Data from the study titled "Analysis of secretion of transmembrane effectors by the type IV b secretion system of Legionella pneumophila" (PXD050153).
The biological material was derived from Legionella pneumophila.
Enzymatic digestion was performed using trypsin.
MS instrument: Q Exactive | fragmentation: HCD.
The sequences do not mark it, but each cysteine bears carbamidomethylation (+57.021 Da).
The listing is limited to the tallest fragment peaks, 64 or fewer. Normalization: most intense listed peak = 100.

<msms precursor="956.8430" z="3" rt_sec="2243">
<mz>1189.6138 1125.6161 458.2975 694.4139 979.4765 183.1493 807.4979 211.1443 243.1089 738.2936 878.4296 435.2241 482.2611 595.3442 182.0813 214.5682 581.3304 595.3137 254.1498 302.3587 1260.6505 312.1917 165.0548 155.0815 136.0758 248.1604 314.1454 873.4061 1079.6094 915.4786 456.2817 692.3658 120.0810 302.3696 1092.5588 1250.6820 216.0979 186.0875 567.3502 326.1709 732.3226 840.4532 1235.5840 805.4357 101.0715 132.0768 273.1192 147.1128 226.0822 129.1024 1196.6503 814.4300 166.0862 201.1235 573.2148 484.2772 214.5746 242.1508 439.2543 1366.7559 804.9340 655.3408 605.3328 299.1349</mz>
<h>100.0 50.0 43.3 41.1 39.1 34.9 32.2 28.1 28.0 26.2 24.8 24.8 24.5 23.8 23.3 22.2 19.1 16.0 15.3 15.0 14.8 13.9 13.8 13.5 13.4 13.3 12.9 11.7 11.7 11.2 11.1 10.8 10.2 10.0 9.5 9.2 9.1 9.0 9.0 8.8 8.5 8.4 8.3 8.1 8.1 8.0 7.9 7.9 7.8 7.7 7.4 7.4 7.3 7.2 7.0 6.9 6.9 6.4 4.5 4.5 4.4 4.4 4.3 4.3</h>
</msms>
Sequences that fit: {"IPLDGVVISGQSTVNQAPITGESM(ox)PITK": "near certain"}
Elemental formula: C124H210N32O43S; Backbone bonds with an ion: 17 of 27; Residues the ladder does not order: I1-P2, L3-D4, G5-V6, S9-Q11, S12-V14, N15-Q16, G21-E22, P25-I26
Matched peaks: 1189.6138: y11+, 1125.6161: y11-CH4SO+, 458.2975: y4+, 694.4139: b7+, 979.4765: y9+, 183.1493: a2+, 807.4979: b8+, 211.1443: b2+, 243.1089: NQ internal, 878.4296: y8+, 482.2611: PLDGV internal, 595.3442: b6+, 581.3304: PLDGVV internal, 595.3137: y11++, 1260.6505: y12+, 312.1917: PIT internal, 248.1604: y2+, 314.1454: NQA internal, 1079.6094: b11+, 915.4786: y9-CH4SO+, 692.3658: y6+, 1092.5588: y10+, 216.0979: QS internal, 186.0875: GQ internal, 567.3502: a6+, 326.1709: PLD internal, 101.0715: immonium Q, 273.1192: SGQ internal, 147.1128: y1+, 129.1024: y1-H2O+, 1196.6503: y12-CH4SO+, 814.4300: y8-CH4SO+, 201.1235: IS internal, 439.2543: b4+, 1366.7559: b14+, 605.3328: y5+